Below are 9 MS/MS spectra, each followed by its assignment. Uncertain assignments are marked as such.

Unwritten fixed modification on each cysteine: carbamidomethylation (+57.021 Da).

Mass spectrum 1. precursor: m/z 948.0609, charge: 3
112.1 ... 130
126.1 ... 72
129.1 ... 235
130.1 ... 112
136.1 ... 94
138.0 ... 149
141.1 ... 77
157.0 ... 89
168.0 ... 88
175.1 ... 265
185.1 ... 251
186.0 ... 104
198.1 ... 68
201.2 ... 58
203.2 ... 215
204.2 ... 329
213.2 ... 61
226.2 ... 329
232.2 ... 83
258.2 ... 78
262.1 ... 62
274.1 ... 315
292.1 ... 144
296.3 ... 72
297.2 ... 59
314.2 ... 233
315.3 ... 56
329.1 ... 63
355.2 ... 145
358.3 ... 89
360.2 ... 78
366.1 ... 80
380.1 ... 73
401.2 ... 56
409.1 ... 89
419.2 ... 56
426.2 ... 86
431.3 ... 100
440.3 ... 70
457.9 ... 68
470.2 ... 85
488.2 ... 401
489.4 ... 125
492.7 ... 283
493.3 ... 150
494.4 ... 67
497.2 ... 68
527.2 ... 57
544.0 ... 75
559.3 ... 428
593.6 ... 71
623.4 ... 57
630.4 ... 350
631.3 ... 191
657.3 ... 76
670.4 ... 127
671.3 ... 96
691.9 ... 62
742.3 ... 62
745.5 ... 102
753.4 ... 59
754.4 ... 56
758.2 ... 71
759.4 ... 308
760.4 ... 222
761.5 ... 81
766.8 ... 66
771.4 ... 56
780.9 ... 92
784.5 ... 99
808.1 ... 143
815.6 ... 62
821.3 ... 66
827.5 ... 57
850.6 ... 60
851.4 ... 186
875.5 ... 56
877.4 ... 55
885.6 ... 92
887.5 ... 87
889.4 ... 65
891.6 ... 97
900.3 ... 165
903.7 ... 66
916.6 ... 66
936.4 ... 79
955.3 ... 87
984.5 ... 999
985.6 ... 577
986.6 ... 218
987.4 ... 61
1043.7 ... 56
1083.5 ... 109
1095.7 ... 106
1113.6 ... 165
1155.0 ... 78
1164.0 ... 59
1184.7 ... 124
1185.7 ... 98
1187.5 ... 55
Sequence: TTESGS(ph)DSESKPDQEAEPQEAAGAQGR
Assignment confidence: 0.40
Other contenders: TTESGSDSES(ph)KPDQEAEPQEAAGAQGR [0.30]; TTESGSDS(ph)ESKPDQEAEPQEAAGAQGR [0.20]; TTES(ph)GSDSESKPDQEAEPQEAAGAQGR [0.05]
Protein match: Band 4.1-like protein 3 (EPB41L3, Q9Y2J2)
Taxon: Homo sapiens
Neutral mass: 2841.161 Da
Annotation under the best match:
175.1 → y_1
232.2 → y_2
360.2 → y_3
431.3 → y_4
488.2 → y_5
559.3 → y_6
630.4 → y_7
759.4 → y_8
887.5 → y_9
984.5 → y_10
1113.6 → y_11
1184.7 → y_12
657.3 → y_13^2
827.5 → y_16^2
891.6 → y_17^2
203.2 → b_2
419.2 → b_4
758.2 → b_7
470.2 → y_5-H2O
742.3 → y_8-NH3
185.1 → b_2-H2O
314.2 → b_3-H2O
401.2 → b_4-H2O
780.9 → b_15-H3PO4^2
489.4 → y_5 M+1
631.3 → y_7 M+1
985.6 → y_10 M+1
1185.7 → y_12 M+1

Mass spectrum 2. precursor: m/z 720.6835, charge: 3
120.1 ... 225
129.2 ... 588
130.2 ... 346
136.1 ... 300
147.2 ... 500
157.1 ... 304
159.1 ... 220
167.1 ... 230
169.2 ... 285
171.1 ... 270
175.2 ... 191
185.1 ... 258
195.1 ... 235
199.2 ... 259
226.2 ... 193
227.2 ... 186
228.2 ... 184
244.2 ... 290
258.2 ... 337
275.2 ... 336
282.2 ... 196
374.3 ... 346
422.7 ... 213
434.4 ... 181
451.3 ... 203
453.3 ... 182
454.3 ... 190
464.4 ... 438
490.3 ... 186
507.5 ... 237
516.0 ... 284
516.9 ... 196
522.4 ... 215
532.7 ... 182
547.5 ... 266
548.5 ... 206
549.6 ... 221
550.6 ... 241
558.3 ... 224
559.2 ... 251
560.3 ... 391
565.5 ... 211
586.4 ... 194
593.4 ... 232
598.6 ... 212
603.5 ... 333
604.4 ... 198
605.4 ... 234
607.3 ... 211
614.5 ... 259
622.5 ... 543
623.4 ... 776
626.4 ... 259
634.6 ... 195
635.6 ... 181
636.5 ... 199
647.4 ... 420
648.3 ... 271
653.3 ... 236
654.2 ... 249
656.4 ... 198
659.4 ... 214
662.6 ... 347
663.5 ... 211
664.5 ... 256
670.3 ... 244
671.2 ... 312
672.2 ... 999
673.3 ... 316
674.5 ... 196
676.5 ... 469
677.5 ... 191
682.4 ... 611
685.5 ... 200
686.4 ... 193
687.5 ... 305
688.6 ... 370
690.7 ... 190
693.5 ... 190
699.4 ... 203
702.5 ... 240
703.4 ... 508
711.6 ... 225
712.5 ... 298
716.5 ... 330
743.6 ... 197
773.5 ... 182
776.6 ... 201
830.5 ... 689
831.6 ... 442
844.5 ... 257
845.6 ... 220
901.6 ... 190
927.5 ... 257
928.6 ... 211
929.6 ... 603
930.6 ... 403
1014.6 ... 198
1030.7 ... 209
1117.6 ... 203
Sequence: KPTEFIGGVTSTS(ph)QSWVQK
Assignment confidence: 0.75
Other contenders: KPTEFIGGVTSTSQS(ph)WVQK [0.15]; KPTEFIGGVTST(ph)SQSWVQK [0.05]
Protein match: Band 4.1-like protein 3 (EPB41L3, Q9Y2J2)
Taxon: Homo sapiens
Neutral mass: 2159.029 Da
Annotation under the best match:
147.2 → y_1
275.2 → y_2
374.3 → y_3
560.3 → y_4
647.4 → y_5
522.4 → y_8^2
226.2 → b_2
603.5 → b_5
716.5 → b_6
773.5 → b_7
830.5 → b_8
929.6 → b_9
1030.7 → b_10
516.0 → b_10^2
1117.6 → b_11
693.5 → b_13^2
129.2 → y_1-H2O
844.5 → y_7-H3PO4
586.4 → b_5-NH3
699.4 → b_6-NH3
120.1 → imm(F)
159.1 → imm(W)
831.6 → b_8 M+1
930.6 → b_9 M+1

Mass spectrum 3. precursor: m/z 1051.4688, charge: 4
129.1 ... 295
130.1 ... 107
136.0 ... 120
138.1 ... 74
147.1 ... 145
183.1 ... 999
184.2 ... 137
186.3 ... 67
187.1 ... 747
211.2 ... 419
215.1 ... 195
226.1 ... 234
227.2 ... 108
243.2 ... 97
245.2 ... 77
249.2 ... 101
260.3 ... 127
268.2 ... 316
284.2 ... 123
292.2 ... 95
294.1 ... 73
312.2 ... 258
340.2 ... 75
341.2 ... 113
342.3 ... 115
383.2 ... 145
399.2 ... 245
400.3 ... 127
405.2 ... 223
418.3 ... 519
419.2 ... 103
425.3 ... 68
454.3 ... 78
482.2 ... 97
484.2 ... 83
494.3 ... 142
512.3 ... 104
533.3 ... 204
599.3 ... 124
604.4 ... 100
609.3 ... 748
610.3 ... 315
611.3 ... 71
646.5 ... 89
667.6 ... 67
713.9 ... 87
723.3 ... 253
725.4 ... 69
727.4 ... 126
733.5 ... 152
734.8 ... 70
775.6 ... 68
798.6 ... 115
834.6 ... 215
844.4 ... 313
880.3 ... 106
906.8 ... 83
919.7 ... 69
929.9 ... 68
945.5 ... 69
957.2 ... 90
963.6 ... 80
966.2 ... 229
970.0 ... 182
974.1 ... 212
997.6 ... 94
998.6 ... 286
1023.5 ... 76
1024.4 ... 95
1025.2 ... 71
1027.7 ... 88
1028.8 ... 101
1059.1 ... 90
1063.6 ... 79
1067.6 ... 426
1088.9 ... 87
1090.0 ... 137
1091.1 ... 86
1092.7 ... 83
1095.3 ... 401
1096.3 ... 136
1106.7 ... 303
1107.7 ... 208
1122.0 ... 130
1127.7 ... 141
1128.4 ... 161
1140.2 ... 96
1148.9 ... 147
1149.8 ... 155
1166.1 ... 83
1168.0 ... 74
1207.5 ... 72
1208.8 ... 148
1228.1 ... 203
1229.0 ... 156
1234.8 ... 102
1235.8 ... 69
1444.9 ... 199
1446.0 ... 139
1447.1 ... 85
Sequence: DVPLGPEDPKEEDGS(ph)FDYSDEDNKPLQGSQTSLDGTIK
Assignment confidence: 0.65
Other contenders: DVPLGPEDPKEEDGSFDYS(ph)DEDNKPLQGSQTSLDGTIK [0.25]; DVPLGPEDPKEEDGSFDY(ph)SDEDNKPLQGSQTSLDGTIK [0.10]
Protein match: Neurofascin (NFASC, O94856)
Taxon: Homo sapiens
Neutral mass: 4201.846 Da
Annotation under the best match:
147.1 → y_1
260.3 → y_2
418.3 → y_4
533.3 → y_5
646.5 → y_6
733.5 → y_7
834.6 → y_8
1106.7 → y_11
1234.8 → y_12
1444.9 → y_14
844.4 → y_16^2
966.2 → y_18^2
1023.5 → y_19^2
1148.9 → y_21^2
1166.1 → y_31^3
215.1 → b_2
312.2 → b_3
425.3 → b_4
129.1 → y_1-H2O
243.2 → y_2-NH3
945.5 → y_9-NH3
294.1 → b_3-H2O
187.1 → a_2
284.2 → a_3
454.3 → a_5
1095.3 → y_29^3 or y_30-H3PO4^3
136.0 → imm(Y)
419.2 → y_4 M+1
1107.7 → y_11 M+1
1235.8 → y_12 M+1
1446.0 → y_14 M+1

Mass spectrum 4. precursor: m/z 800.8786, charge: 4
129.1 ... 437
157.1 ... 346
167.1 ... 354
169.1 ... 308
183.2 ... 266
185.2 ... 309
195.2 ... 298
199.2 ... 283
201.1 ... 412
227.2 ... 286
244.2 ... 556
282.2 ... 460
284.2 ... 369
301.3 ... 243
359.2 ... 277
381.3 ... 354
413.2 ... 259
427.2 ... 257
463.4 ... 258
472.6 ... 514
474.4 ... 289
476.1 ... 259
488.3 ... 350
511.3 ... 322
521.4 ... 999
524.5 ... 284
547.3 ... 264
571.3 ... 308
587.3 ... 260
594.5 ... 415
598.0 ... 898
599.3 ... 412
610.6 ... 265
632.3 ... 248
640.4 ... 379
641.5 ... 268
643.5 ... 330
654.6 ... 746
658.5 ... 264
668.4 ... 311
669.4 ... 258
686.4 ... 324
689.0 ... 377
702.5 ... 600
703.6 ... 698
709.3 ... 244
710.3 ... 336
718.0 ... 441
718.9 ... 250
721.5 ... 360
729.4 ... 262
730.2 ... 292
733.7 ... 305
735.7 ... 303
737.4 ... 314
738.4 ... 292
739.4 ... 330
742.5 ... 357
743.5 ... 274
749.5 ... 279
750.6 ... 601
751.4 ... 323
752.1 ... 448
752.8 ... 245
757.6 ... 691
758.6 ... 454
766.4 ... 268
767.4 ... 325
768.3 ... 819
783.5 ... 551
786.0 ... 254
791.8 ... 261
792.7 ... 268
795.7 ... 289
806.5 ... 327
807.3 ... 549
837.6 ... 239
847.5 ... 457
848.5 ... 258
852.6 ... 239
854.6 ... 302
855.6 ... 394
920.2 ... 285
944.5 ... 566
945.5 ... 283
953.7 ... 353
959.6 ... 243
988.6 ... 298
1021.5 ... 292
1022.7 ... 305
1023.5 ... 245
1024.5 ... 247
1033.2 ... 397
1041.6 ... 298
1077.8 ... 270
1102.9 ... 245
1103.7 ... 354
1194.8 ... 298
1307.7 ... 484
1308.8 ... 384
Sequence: VKEVHDELEDLPSPPPPLS(ph)PPPTTS(ph)PHK
Assignment confidence: 0.80
Other contenders: VKEVHDELEDLPSPPPPLS(ph)PPPTT(ph)SPHK [0.10]; VKEVHDELEDLPSPPPPLS(ph)PPPT(ph)TSPHK [0.05]
Protein match: Gephyrin (GPHN, Q9NQX3)
Taxon: Homo sapiens
Neutral mass: 3199.485 Da
Annotation under the best match:
284.2 → y_2
381.3 → y_3
847.5 → y_7
944.5 → y_8
1041.6 → y_9
807.3 → y_14^2
855.6 → y_15^2
837.6 → b_7
476.1 → b_8^2
1194.8 → b_10
598.0 → b_10^2
1307.7 → b_11
654.6 → b_11^2
749.5 → y_7-H3PO4
1024.5 → y_9-NH3
632.3 → y_5-NH3 or y_17^3
848.5 → y_7 M+1
945.5 → y_8 M+1
1308.8 → b_11 M+1

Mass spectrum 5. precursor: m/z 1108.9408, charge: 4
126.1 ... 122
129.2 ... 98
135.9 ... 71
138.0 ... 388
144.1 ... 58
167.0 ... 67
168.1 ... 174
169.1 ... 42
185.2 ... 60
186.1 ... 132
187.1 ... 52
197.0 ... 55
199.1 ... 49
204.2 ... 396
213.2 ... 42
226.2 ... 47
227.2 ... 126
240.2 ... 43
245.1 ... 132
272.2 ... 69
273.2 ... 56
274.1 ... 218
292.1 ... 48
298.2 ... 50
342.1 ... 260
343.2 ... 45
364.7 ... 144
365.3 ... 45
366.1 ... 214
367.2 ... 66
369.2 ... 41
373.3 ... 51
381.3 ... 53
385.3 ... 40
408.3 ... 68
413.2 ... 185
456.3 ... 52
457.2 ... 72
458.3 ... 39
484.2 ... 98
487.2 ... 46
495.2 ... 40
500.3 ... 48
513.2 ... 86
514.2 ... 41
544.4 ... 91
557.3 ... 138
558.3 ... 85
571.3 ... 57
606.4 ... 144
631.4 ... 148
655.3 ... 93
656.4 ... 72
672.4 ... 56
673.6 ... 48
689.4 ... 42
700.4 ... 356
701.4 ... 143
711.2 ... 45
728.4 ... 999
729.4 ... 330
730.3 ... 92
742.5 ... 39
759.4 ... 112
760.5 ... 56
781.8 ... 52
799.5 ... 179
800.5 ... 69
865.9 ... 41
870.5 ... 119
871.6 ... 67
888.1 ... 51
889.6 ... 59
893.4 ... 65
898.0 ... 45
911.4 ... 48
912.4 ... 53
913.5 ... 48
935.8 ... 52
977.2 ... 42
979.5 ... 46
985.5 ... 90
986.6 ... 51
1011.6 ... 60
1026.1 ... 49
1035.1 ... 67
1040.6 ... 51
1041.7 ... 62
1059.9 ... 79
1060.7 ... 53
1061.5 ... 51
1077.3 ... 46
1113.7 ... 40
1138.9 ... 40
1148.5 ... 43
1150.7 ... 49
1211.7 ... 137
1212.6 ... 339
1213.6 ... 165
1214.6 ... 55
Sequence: none found
Neutral mass: 4431.734 Da

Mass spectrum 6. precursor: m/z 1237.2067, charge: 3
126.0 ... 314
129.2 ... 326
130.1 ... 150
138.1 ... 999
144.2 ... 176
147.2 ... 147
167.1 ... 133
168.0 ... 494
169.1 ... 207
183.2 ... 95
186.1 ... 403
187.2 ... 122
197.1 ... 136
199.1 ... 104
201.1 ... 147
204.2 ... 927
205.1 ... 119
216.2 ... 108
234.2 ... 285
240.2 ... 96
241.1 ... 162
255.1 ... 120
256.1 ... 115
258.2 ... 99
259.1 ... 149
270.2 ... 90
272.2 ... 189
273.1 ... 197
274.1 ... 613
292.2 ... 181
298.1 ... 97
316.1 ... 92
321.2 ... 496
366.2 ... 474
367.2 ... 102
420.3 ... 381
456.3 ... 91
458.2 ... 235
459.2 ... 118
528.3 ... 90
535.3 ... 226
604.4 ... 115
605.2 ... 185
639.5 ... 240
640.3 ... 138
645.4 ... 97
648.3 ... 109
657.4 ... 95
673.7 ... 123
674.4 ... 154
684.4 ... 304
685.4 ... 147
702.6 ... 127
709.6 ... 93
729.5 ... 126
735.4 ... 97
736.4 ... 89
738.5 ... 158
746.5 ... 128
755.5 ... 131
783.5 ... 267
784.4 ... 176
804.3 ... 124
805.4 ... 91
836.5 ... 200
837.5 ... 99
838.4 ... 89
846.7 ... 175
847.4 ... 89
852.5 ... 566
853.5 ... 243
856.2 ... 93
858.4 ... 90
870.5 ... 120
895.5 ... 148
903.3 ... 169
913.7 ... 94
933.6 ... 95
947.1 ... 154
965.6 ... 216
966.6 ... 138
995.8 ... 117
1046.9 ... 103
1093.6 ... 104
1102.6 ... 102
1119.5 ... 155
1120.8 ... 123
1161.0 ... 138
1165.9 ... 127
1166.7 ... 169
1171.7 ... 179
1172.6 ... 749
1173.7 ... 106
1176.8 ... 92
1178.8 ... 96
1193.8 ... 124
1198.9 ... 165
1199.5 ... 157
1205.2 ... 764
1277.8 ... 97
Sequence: DRWPEVS(ph)PEDTQSLSLSEES(ph)PSKETSLDVSSK
Assignment confidence: 0.70
Other contenders: DRWPEVSPEDTQS(ph)LSLSEES(ph)PSKETSLDVSSK [0.10]; DRWPEVSPEDT(ph)QSLSLSEES(ph)PSKETSLDVSSK [0.10]
Protein match: Microtubule-associated protein 1A (MAP1A, P78559)
Taxon: Homo sapiens
Neutral mass: 3708.598 Da
Annotation under the best match:
147.2 → y_1
234.2 → y_2
321.2 → y_3
420.3 → y_4
535.3 → y_5
648.3 → y_6
735.4 → y_7
836.5 → y_8
965.6 → y_9
1093.6 → y_10
1277.8 → y_12
895.5 → y_16^2
272.2 → b_2
458.2 → b_3
684.4 → b_5
783.5 → b_6
804.3 → b_13^2
129.2 → y_1-H2O
216.2 → y_2-H2O
755.5 → b_13-H3PO4^2 or a_6
685.4 → b_5 M+1
784.4 → b_6 M+1
837.5 → y_8 M+1
966.6 → y_9 M+1

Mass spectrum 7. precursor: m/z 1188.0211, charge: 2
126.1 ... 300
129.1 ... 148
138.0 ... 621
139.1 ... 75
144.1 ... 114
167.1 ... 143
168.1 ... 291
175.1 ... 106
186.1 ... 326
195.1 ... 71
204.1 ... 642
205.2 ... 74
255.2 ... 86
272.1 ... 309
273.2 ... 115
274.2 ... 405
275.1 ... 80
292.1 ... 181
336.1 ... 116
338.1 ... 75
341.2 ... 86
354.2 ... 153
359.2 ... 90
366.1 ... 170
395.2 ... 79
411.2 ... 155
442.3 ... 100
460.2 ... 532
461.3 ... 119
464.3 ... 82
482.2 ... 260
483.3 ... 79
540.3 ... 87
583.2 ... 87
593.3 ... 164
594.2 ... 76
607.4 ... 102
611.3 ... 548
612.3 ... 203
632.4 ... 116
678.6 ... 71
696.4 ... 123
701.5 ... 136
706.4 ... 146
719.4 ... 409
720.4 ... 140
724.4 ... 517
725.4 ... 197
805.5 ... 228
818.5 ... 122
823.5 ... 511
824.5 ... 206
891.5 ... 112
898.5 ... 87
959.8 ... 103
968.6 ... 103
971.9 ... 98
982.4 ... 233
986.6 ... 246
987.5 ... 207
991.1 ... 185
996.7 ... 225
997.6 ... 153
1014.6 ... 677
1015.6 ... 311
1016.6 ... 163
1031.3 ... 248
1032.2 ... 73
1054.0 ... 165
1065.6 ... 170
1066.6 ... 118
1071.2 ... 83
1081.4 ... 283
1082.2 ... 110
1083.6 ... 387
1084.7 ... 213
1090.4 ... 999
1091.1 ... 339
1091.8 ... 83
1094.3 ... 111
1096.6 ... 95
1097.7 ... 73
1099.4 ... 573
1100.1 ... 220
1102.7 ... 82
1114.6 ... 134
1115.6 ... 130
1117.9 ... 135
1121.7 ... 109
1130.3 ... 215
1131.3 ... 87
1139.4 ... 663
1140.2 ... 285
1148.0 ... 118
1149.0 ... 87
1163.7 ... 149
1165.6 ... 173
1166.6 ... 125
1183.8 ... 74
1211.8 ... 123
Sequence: TDHGAEIVY(ph)KS(ph)PVVSGDTSPR
Assignment confidence: 0.75
Other contenders: TDHGAEIVYKS(ph)PVVS(ph)GDTSPR [0.25]
Protein match: Microtubule-associated protein tau (MAPT, P10636)
Taxon: Homo sapiens
Neutral mass: 2374.028 Da
Annotation under the best match:
175.1 → y_1
272.1 → y_2
359.2 → y_3
460.2 → y_4
632.4 → y_6
719.4 → y_7
818.5 → y_8
1014.6 → y_10
354.2 → b_3
411.2 → b_4
482.2 → b_5
611.3 → b_6
724.4 → b_7
255.2 → y_2-NH3
341.2 → y_3-H2O
442.3 → y_4-H2O
1083.6 → y_11-H3PO4
1211.8 → y_12-H3PO4
336.1 → b_3-H2O
464.3 → b_5-H2O
593.3 → b_6-H2O
706.4 → b_7-H2O
583.2 → a_6
696.4 → a_7
823.5 → b_8 or b_15-H3PO4^2
1139.4 → p-H3PO4^2
461.3 → y_4 M+1
483.3 → b_5 M+1
612.3 → b_6 M+1
720.4 → y_7 M+1
725.4 → b_7 M+1
1015.6 → y_10 M+1
1084.7 → y_11-H3PO4 M+1

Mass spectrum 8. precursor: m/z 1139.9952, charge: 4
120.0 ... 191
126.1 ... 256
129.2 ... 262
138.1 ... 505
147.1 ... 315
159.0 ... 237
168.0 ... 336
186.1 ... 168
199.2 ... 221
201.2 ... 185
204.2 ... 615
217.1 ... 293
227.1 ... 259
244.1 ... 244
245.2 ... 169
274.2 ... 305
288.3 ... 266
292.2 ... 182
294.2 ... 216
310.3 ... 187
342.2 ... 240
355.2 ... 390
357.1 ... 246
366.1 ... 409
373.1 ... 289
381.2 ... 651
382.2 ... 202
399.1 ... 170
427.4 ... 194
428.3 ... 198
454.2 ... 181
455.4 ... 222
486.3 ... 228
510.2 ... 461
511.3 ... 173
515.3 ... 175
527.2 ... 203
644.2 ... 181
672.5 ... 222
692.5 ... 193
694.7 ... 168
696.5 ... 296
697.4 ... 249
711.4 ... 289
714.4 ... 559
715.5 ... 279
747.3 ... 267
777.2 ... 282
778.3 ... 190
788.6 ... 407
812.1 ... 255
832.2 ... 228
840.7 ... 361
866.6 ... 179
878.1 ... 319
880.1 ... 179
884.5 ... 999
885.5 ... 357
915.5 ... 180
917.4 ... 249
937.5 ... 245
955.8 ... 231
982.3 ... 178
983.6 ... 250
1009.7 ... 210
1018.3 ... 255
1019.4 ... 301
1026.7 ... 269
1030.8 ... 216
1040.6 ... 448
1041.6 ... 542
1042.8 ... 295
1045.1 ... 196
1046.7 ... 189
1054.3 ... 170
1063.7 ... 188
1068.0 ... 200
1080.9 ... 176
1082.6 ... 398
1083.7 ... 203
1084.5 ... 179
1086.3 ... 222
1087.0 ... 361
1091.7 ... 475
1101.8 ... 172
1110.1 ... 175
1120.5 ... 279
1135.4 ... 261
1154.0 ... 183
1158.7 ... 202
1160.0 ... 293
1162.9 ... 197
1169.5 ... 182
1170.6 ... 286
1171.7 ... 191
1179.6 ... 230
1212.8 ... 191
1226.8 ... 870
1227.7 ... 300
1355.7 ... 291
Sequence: DKETGTDGILAGSQEHDPGQGSSSPEQAGS(ph)PTEGEGVSTWESFK
Assignment confidence: 0.40
Other contenders: DKETGTDGILAGSQEHDPGQGSSS(ph)PEQAGSPTEGEGVSTWESFK [0.30]; DKETGTDGILAGSQEHDPGQGSS(ph)SPEQAGSPTEGEGVSTWESFK [0.10]; DKETGTDGILAGSQEHDPGQGS(ph)SSPEQAGSPTEGEGVSTWESFK [0.10]
Protein match: A-kinase anchor protein 12 (AKAP12, Q02952)
Taxon: Homo sapiens
Neutral mass: 4555.952 Da
Annotation under the best match:
147.1 → y_1
294.2 → y_2
381.2 → y_3
510.2 → y_4
696.5 → y_5
884.5 → y_7
983.6 → y_8
1040.6 → y_9
1169.5 → y_10
244.1 → b_2
373.1 → b_3
747.3 → b_7
917.4 → b_9
1030.8 → b_10
1101.8 → b_11
1158.7 → b_12
878.1 → b_17^2
129.2 → y_1-H2O
840.7 → y_16-H3PO4^2
355.2 → b_3-H2O
1019.4 → y_29^3 or b_20^2
1226.8 → b_25^2 or y_11
120.0 → imm(F)
159.0 → imm(W)
382.2 → y_3 M+1
511.3 → y_4 M+1
885.5 → y_7 M+1

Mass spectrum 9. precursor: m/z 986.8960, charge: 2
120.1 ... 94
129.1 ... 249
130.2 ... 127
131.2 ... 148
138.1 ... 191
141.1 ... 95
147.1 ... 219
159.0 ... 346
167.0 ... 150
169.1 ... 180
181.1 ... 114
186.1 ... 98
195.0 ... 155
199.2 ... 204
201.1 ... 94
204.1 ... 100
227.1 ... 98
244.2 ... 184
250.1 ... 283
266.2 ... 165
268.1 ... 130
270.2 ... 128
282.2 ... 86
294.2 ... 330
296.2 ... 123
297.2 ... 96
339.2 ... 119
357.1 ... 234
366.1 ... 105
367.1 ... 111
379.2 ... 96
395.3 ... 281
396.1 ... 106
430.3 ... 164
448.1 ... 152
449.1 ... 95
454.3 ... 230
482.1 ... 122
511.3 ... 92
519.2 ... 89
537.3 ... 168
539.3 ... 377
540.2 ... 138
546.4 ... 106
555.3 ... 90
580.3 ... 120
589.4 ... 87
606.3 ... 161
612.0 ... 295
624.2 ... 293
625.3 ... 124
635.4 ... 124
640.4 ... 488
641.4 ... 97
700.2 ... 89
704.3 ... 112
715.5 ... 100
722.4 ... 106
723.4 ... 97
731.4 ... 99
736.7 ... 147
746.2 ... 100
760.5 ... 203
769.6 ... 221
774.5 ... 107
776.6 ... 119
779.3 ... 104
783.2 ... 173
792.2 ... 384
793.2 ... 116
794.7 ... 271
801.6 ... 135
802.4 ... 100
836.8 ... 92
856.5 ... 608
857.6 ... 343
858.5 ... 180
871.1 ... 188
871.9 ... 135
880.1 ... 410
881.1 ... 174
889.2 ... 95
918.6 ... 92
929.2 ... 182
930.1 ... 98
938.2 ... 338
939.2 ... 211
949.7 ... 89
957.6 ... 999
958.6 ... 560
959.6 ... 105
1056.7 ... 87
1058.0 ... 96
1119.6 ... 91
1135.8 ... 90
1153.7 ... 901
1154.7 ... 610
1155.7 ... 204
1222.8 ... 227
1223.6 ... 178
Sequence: SAES(ph)PTS(ph)PVTSETGSTFK
Assignment confidence: 0.90
Calculated mass: 1971.7752 Da
Bonds covered: 12 of 17
Protein match: A-kinase anchor protein 12 (AKAP12, Q02952)
Taxon: Homo sapiens
Neutral mass: 1971.777 Da
Residues the ladder does not order: S1-A2, E3-S7
Annotation:
147.1 → y_1
294.2 → y_2
395.3 → y_3
482.1 → y_4
539.3 → y_5
640.4 → y_6
769.6 → y_7
856.5 → y_8
957.6 → y_9
1056.7 → y_10
1153.7 → y_11
159.0 → b_2
129.1 → y_1-H2O
1222.8 → y_12-H3PO4
141.1 → b_2-H2O
270.2 → b_3-H2O
357.1 → b_4-H3PO4
454.3 → b_5-H3PO4
555.3 → b_6-H3PO4
635.4 → b_6-H2O
722.4 → b_7-H3PO4
918.6 → b_9-H3PO4
131.2 → a_2
792.2 → a_7
938.2 → p-H3PO4^2
120.1 → imm(F)
396.1 → y_3 M+1
540.2 → y_5 M+1
641.4 → y_6 M+1
857.6 → y_8 M+1
958.6 → y_9 M+1
1154.7 → y_11 M+1
1223.6 → y_12-H3PO4 M+1

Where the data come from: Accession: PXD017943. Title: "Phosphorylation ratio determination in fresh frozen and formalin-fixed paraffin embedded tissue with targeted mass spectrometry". The analysed material came from Homo sapiens. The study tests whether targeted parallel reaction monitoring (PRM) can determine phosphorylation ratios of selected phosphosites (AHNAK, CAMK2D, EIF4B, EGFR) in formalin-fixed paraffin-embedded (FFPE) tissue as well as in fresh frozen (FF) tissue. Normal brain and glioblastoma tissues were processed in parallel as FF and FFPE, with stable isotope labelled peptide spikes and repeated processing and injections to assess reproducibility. The data come from Orbitrap Fusion Lumos. MS2 resolution: low (0.5 m/z tolerance).